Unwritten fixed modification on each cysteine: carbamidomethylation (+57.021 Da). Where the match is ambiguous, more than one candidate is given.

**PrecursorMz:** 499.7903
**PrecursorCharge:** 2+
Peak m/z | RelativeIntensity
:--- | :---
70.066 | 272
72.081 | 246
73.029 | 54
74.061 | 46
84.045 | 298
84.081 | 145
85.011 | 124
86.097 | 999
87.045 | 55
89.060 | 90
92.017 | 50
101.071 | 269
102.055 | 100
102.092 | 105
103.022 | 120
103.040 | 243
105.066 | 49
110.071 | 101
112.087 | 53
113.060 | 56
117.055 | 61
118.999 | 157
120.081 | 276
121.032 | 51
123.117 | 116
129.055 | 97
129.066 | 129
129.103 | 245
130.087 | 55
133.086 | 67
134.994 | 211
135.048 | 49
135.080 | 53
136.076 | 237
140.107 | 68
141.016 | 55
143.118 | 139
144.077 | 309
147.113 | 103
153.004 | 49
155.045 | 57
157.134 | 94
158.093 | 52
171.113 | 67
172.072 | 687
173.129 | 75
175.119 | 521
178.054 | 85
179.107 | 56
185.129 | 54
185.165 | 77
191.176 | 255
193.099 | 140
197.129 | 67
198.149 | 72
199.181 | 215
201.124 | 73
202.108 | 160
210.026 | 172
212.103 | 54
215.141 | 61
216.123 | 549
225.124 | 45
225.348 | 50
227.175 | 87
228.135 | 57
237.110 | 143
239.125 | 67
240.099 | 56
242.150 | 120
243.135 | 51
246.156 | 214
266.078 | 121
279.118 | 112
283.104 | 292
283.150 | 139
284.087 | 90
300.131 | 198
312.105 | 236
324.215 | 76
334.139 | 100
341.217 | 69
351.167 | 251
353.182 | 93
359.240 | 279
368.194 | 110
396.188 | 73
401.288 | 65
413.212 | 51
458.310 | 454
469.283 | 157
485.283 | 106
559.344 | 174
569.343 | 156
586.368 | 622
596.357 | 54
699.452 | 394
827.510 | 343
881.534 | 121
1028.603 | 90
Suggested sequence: [+43.0058]-QQLQVLAR - probable
Modifications: carbamylation on the N-terminus | Share of listed intensity explained: 42% | Cleavages seen: 7 of 7 | Protein match: Fatty acid synthase subunit alpha (FAS2, P19097) | Residues: 341-348 | Neutral mass: 997.566 Da
Annotated peaks:
| m/z | ion |
|---|---|
| 72.081 | imm(V) |
| 84.045 | imm(Q-NH3) |
| 86.097 | imm(L/I) |
| 101.071 | imm(Q) |
| 112.087 | imm(R-NH3) |
| 144.077 | a1 |
| 158.093 | y1-NH3 |
| 172.072 | b1 |
| 175.119 | y1 |
| 246.156 | y2 |
| 283.104 | b2-NH3 |
| 300.131 | b2 |
| 341.217 | internal LQV |
| 359.240 | y3 |
| 396.188 | b3-NH3 |
| 413.212 | b3 |
| 458.310 | y4 |
| 569.343 | y5-NH3 |
| 586.368 | y5 |
| 699.452 | y6 |
| 827.510 | y7 |

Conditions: The study's record names Chlamydomonas reinhardtii and Saccharomyces cerevisiae. Experimental condition: material: cell lysate; medium: full medium with 2% glucose; extract: GFP-Trap co-immunoprecipitation, on-bead tryptic digest. Proteolytic enzyme: trypsin. Mass spectrometer used: Q Exactive HF. The peak lists were processed by MaxQuant, which moves fragments of known charge to their 1+ m/z.